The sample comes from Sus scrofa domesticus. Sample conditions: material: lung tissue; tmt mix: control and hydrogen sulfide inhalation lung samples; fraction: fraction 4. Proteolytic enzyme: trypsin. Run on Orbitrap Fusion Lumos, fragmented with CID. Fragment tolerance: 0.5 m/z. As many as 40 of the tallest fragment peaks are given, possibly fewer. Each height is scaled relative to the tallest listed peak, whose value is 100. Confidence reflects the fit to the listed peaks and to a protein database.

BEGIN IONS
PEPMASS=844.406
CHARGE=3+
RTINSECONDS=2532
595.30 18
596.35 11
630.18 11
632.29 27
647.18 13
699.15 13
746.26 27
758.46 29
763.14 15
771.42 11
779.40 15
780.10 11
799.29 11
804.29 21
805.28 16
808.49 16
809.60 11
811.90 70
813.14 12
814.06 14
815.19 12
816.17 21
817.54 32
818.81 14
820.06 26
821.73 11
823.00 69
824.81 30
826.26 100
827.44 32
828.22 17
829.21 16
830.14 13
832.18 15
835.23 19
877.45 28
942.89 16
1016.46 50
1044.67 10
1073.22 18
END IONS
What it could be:
  [+229.1629]-AAAEEDEAPGQVESSALQENTR: 60%
  something unlisted: 40%
Neutral mass: 2530.196 Da
Identified fragments: y5 at 647.18, y14^2 at 758.46, b17^2 at 942.89, b8 at 1016.46